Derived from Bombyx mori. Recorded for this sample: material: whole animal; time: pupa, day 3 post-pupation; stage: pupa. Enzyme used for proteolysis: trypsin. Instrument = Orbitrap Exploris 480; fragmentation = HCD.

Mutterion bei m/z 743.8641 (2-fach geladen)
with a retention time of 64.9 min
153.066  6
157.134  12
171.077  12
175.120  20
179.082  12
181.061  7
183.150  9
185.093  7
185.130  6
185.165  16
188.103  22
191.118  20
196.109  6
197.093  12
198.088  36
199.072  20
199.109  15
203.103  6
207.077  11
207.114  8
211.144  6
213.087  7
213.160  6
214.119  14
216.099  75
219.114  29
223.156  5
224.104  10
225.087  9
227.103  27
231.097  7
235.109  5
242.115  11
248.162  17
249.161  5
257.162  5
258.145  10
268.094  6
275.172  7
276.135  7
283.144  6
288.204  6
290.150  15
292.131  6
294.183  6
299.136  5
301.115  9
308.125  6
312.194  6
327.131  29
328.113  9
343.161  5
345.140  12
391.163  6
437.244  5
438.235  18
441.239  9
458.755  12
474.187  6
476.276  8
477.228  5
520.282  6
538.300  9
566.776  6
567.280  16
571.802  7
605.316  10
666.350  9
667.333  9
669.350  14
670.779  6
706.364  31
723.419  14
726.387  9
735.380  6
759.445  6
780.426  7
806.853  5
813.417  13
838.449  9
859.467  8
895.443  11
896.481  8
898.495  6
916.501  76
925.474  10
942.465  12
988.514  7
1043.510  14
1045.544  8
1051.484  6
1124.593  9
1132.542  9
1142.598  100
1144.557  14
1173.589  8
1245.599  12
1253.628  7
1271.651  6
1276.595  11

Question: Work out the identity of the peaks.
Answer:
* 248.162 = y2
* 476.276 = y4
* 605.316 = y5
* 706.364 = y6
* 916.501 = y8
* 458.755 = y8^2
* 1045.544 = y9
* 1142.598 = y10
* 571.802 = y10^2
* 1271.651 = y11
* 216.099 = b2
* 345.140 = b3
* 898.495 = y8-18
* 1124.593 = y10-18
* 1253.628 = y11-18
* 198.088 = b2-18
* 199.072 = b2-17
* 327.131 = b3-18
* 328.113 = b3-17
* 188.103 = a2
* 294.183 = internal-PIT-18
* 312.194 = internal-PIT
* 437.244 = internal-PEPI
* 441.239 = internal-EPIT
* 667.333 = internal-PEPITE
* 669.350 = internal-PITELD

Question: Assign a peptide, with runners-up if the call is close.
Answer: NTEPEPITELDTK
Probability: 90%

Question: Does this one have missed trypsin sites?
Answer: None present.

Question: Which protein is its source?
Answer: MBD domain-containing protein (A0A8R2M3T4), residues 94 to 106; the same sequence is also encoded elsewhere (other genes: 2).